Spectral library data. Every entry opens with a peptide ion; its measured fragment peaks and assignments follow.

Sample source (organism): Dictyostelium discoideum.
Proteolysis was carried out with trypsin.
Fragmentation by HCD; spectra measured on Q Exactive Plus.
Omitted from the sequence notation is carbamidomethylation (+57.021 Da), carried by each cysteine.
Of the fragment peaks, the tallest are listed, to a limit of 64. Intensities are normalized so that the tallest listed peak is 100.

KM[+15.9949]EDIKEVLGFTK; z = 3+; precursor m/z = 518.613
811.414|100%
199.181|98%
129.103|88% y1-H2O
299.062|69%
747.417|68%
227.175|63%
501.282|45%
178.053|33%
210.025|32%
136.076|28%
740.381|27%
147.113|26% y1
130.087|26% y1-NH3
793.444|24% y7
565.333|22% y5
676.373|21%
175.119|21%
201.124|20%
510.291|20%
248.161|17% y2
639.328|17%
575.331|16% y10(2+)
452.250|15% y4
664.404|14% y6
415.037|13%
160.042|12%
461.273|11% y8(2+)
167.055|11%
173.129|10%
503.176|8% b4-NH3
397.207|7%
143.118|7%
233.164|7%
344.977|7%
260.040|6%
212.140|6% b2-CH4SO
503.108|6%
498.343|6%
512.941|6% parent-NH3(3+)
456.210|6% b4-CH4SO
171.112|6%
234.124|6%
633.294|6% b5
175.086|6%
176.020|6%
212.041|5%
298.212|5%
612.382|5%
773.393|5%
306.144|5%
199.163|5%
195.112|5%
239.095|5%
605.677|5%
240.133|5%
183.112|4%
228.134|4%
392.112|4%
359.028|4%
761.393|4% b6
185.164|4%
675.857|4%
215.138|4%
406.209|4%
ID confidence: very high

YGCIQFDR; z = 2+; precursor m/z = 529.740
136.076|100% Y immonium
565.272|44% y4
175.119|41% y1
678.357|34% y5
895.409|33% y7
381.123|25% b3
133.043|23% C(cam) immonium
437.214|21% y3
838.388|19% y6
129.103|16%
246.127|14%
419.595|14%
178.053|12%
221.093|12% b2
419.698|11% y6(2+)
248.958|10%
215.140|10%
193.098|10% a2
419.929|9%
218.059|8% internal-GC
292.982|8%
394.998|8%
290.113|8%
147.043|8%
158.092|8% y1-NH3
216.097|8%
290.967|7%
210.024|7%
290.145|7% y2
352.986|7%
266.967|7%
548.247|7% y4-NH3
243.134|7%
680.352|6%
147.112|6%
486.007|6%
353.127|6% a3
148.075|5%
420.263|5%
228.134|5%
547.260|3% y4-H2O
845.421|3%
466.210|3% a4
183.113|3%
240.134|3%
130.086|3%
622.263|3% b5
242.149|3% internal-IQ
273.118|3% y2-NH3
403.197|3%
143.117|3%
238.118|3%
303.177|2%
291.976|2%
520.731|2% parent-H2O(2+)
818.432|2%
196.926|2%
486.266|2%
187.107|2%
494.208|2% b4
187.144|2%
129.065|2%
231.114|2%
579.827|2%
ID confidence: very high